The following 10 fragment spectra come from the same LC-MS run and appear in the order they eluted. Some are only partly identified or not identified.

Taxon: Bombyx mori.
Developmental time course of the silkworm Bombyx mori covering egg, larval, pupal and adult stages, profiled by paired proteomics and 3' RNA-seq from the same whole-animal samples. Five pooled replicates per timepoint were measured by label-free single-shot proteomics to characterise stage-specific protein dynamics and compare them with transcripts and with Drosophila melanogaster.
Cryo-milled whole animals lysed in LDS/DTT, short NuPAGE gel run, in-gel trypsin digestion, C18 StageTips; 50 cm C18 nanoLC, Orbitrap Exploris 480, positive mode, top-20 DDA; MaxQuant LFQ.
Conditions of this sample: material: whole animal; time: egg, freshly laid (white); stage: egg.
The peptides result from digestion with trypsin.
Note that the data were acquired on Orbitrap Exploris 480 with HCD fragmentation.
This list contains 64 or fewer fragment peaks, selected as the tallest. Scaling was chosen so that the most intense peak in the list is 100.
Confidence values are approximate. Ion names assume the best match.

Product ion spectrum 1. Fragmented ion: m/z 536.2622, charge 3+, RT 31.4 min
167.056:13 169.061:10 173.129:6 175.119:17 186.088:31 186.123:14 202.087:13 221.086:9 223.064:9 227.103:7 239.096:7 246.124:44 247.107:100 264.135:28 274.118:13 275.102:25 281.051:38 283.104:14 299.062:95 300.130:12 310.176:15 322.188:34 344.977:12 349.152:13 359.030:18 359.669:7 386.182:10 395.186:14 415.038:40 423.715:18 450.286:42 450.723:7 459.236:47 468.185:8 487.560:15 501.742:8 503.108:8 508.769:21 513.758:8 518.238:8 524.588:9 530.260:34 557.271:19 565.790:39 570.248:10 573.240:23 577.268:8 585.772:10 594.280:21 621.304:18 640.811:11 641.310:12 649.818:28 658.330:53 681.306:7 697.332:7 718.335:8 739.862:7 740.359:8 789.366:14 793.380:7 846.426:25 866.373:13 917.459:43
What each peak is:
y(3) +FRK	450.286
y(6) +SH(+57.02)D	846.426
y(6) 2+	423.715
y(7) +A	917.459
y(7) 2+	459.236
y(8) 2+ +V	508.769
y(9) 2+ +N	565.790
y(11) 2+ +GQ	658.330
y(12) 2+ +Y	739.862
b(3) +QYG	349.152
y(7)-NH3 2+	450.723
y(9)-NH3 2+	557.271
y(10)-NH3 2+	621.304
y(11)-NH3 2+	649.818
b(2)-H2O	274.118
b(2)-NH3	275.102
b(5)-H2O	573.240
b(10)-H2O 2+	570.248
a(2)	264.135
precursor-H2O 3+	530.260
internal GQN	300.130
internal ASH(+57.02)D	468.185
y(12) 2+ M+1	740.359
Putative IDs:
#1 QYGQNVASH(+57.02)DFRK | 65%
#2 QYGQNVASHD(+57.02)FRK | 10%

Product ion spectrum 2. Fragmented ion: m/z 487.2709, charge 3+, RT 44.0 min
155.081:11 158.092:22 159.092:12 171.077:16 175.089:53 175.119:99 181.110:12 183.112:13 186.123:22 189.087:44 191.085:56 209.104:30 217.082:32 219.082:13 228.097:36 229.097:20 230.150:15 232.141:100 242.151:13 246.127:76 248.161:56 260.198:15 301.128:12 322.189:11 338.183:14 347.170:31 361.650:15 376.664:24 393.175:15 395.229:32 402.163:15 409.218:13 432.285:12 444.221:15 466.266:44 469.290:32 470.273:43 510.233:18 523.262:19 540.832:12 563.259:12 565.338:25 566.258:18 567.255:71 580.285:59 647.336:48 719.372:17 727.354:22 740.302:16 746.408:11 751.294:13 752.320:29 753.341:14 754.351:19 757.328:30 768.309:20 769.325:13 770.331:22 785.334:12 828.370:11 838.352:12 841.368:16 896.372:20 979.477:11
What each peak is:
y(2) +IK	260.198
y(4) +TA	432.285
y(10) 2+	540.832
b(2) +SE	217.082
a(2)	189.087
Putative IDs:
#1 SEYHGK(+57.02)GVLTAIK | 20%
#2 SEYH(+57.02)GKGVLTAIK | 10%

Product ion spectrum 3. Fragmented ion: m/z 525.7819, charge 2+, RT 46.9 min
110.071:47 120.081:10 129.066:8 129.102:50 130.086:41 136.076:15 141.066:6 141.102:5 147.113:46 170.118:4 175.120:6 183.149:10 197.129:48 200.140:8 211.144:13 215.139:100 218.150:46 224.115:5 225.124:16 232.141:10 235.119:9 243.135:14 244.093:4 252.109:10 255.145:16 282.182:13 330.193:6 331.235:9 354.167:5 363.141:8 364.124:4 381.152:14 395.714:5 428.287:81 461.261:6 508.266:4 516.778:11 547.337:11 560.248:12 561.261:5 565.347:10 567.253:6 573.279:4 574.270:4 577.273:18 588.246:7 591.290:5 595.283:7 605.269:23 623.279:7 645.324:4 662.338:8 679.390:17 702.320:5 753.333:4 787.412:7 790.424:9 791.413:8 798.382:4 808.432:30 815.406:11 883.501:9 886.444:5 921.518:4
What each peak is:
y(1) +K	147.113
y(2) +A	218.150
y(3) +L	331.235
y(4) +P	428.287
y(5) +H	565.347
y(6) +N	679.390
y(7) +E	808.432
y(8) +L	921.518
y(8) 2+	461.261
b(2) +EL	243.135
b(5) +ENH	623.279
y(1)-H2O	129.102
y(1)-NH3	130.086
y(2)-H2O	200.140
y(7)-H2O	790.424
y(7)-NH3	791.413
y(7)-H2O 2+	395.714
b(2)-H2O	225.124
b(3)-H2O	354.167
b(5)-H2O	605.269
b(6)-H2O	702.320
b(7)-H2O	815.406
b(8)-H2O	886.444
a(2)	215.139
a(5)	595.283
precursor-H2O 2+	516.778
internal PL-CO	183.149
internal PL	211.144
internal NH-CO	224.115
internal HP	235.119
internal EN	244.093
internal NH	252.109
internal PLA	282.182
internal ENH-H2O	363.141
internal ENH	381.152
Imm-H	110.071
Putative IDs:
#1 ELENHPLAK | 99%
PTMs: none | Theoretical neutral mass: 1049.5506 Da

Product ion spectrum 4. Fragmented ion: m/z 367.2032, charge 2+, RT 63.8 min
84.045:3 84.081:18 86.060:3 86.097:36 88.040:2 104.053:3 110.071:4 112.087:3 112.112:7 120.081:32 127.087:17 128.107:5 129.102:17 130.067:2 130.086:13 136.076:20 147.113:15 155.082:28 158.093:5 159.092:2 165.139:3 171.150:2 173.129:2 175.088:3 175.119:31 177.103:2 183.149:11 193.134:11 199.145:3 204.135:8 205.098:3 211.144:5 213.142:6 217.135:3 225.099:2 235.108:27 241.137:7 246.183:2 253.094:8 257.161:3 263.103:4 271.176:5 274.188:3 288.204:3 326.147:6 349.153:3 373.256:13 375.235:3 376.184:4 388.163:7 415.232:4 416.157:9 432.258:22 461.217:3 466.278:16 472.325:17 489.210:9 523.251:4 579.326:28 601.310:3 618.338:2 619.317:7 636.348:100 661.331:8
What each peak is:
y(1) +R	175.119
y(2) +I	288.204
y(3) +S	375.235
y(4) +G	432.258
y(5) +F	579.326
y(6) +G	636.348
b(2) +PG	155.082
y(1)-NH3	158.093
y(2)-NH3	271.176
y(4)-NH3	415.232
y(6)-H2O	618.338
y(6)-NH3	619.317
a(2)	127.087
internal GF-CO	177.103
internal GF	205.098
internal GFGS	349.153
Imm-L/I	86.097
Imm-R-NH3	112.087
Imm-F	120.081
Putative IDs:
#1 PGFGSIR | 99%
PTMs: none | Theoretical neutral mass: 732.3919 Da | Protein: Chorion early B (BmCho-113, A0A0K2S3Q5) | Protein's organism: Bombyx mori

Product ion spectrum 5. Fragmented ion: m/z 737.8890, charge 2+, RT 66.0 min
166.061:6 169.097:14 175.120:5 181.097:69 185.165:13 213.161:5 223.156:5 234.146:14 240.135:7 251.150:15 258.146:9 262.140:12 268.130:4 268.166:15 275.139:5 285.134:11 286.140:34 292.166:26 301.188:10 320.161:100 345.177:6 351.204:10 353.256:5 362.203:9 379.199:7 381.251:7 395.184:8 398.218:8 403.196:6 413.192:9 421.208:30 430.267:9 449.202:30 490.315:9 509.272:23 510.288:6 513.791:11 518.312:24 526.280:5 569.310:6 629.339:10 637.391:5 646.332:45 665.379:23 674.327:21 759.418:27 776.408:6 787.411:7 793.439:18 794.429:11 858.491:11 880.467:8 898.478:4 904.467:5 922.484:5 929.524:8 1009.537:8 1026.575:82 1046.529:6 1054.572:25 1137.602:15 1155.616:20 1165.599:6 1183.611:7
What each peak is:
y(2) +SK	234.146
y(3) +Q	362.203
y(4) +F	509.272
y(5) +H	646.332
y(6) +I	759.418
y(7) +V	858.491
y(8) +A	929.524
y(9) +P	1026.575
y(9) 2+	513.791
y(10) +E	1155.616
b(2) +YK(+27.99)	320.161
b(3) +E	449.202
y(3)-NH3	345.177
y(9)-NH3	1009.537
y(10)-H2O	1137.602
y(10)-H2O 2+	569.310
a(2)	292.166
a(3)	421.208
internal PA	169.097
internal VI-CO	185.165
internal VI	213.161
internal IH-CO	223.156
internal IH	251.150
internal K(+27.99)E-CO	258.146
internal K(+27.99)E-H2O	268.130
internal PAV	268.166
internal HF	285.134
internal K(+27.99)E	286.140
internal PAVI	381.251
internal IHF	398.218
internal HFQ	413.192
internal PAVIH	518.312
internal IHFQ	526.280
internal PAVIHF	665.379
Putative IDs:
#1 YK(+27.99)EPAVIHFQSK | 85%
PTMs: formylation on K2 | Theoretical neutral mass: 1473.7616 Da

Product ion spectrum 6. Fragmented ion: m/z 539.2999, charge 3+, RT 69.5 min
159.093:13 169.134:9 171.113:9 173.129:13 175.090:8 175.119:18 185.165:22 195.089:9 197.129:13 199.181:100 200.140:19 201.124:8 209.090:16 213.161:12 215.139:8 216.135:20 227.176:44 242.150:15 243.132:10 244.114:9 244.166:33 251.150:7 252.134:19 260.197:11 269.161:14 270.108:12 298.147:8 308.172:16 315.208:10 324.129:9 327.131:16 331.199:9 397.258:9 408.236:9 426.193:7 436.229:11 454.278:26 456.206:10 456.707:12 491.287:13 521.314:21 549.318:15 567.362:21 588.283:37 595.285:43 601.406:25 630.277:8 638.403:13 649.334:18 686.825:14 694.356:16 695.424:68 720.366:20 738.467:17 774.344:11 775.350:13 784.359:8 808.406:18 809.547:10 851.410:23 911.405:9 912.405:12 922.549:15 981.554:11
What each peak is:
y(2) +LK	260.197
y(3) +H	397.258
y(4) +G	454.278
y(5) +I	567.362
y(6) +A	638.403
y(7) +G	695.424
y(9) +NL	922.549
b(2) +(+26.02)-NK	269.161
b(5) +PND	595.285
b(5) 2+	298.147
b(6) +V	694.356
b(7) +N	808.406
b(2)-H2O	251.150
b(2)-NH3	252.134
internal LGA	242.150
internal IGH	308.172
internal PND	327.131
Putative IDs:
#1 (+26.02)-NKPNDVNLGAIGHLK | 85%
PTMs: an acetaldehyde adduct on the N-terminus | Theoretical neutral mass: 1614.8842 Da

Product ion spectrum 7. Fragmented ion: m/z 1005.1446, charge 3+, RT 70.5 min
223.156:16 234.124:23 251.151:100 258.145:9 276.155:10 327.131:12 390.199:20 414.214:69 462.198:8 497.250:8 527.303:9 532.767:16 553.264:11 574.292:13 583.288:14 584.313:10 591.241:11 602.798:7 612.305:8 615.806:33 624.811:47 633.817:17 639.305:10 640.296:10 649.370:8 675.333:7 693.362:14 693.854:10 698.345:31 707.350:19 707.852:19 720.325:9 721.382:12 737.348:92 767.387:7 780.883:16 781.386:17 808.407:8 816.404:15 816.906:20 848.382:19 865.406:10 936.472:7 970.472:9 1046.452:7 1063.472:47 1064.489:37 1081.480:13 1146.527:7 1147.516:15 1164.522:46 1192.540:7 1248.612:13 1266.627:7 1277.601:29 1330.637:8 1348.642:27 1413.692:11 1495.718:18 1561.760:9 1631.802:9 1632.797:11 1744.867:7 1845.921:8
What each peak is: none
Putative IDs: unidentified

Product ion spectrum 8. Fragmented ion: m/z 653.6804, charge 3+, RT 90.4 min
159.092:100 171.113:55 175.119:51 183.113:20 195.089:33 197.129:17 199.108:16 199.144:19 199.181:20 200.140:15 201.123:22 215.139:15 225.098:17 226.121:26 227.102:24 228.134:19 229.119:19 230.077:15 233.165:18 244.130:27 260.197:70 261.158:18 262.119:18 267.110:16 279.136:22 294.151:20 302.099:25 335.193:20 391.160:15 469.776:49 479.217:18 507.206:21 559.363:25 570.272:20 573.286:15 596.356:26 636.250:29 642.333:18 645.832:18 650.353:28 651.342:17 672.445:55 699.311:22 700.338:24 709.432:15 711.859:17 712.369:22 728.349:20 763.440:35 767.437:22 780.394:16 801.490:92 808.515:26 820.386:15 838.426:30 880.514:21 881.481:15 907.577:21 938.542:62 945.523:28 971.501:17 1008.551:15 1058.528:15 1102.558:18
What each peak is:
y(2) +IK	260.197
y(5) +NFE	650.353
y(6) +L	763.440
y(9) +DSH	1102.558
y(13) 2+	780.394
b(2) +GL	171.113
b(6)	642.333
b(9) +TLD	971.501
b(10) +S	1058.528
b(13) 2+ +HLN	711.859
b(12)-H2O 2+	645.832
Putative IDs:
#1 GLIDKDTLDSHLNFEIK at M+1 | 99%
PTMs: none | Theoretical neutral mass: 1957.0157 Da | Protein: Pentatricopeptide repeat-containing protein 2 (A0A8R2AFI7) | Protein's organism: Bombyx mori

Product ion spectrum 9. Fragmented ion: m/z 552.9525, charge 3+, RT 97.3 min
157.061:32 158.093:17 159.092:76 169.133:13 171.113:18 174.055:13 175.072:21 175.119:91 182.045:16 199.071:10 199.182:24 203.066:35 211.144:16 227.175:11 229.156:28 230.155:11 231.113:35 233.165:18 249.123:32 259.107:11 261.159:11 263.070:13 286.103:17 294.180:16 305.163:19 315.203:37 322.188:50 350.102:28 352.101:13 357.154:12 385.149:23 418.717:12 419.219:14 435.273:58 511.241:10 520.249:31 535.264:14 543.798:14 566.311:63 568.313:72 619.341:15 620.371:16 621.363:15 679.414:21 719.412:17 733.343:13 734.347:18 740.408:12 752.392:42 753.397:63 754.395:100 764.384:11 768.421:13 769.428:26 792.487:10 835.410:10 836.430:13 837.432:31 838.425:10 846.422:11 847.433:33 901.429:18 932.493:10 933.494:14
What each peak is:
y(2) +FK	294.180
y(5) +SK(+57.02)I	679.414
y(6) +I	792.487
b(2)-H2O	259.107
a(2)	249.123
Putative IDs:
#1 EFSGLGNC(+57.02)ISK(+57.02)IFK | 35%

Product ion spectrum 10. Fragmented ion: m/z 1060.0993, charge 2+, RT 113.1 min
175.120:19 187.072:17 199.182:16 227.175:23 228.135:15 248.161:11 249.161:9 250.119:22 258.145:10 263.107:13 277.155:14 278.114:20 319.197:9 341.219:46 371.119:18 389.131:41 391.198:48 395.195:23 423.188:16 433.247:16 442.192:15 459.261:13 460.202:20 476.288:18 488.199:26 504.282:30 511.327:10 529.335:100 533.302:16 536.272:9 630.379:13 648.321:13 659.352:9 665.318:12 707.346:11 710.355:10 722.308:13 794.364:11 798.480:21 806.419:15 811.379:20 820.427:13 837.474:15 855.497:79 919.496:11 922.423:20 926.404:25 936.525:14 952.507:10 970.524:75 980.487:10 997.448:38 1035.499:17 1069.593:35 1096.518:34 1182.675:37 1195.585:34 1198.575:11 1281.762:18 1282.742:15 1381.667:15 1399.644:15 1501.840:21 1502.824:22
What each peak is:
y(2) +TK	248.161
y(3) +A	319.197
y(5) +PL	529.335
y(6) +T	630.379
y(8) +PA	798.480
y(9) +G	855.497
y(10) +N(+0.98)	970.524
y(11) +V	1069.593
y(12) +L	1182.675
y(15) +GYV	1501.840
b(2) +IL	227.175
b(3) +N	341.219
b(4) +Y	504.282
b(8)	936.525
y(5)-H2O	511.327
y(10)-H2O	952.507
b(7)-NH3	820.427
b(8)-NH3	919.496
a(2)	199.182
a(4)	476.288
internal LN	228.135
internal YL-CO	249.161
internal NY-CO	250.119
internal YL	277.155
internal NY	278.114
internal LNY	391.198
internal LGYV	433.247
Putative IDs:
#1 ILNYLGYVLVN(+0.98)GPATPLATK at M+1 | 90%
PTMs: deamidation on N11 | Theoretical neutral mass: 2117.1772 Da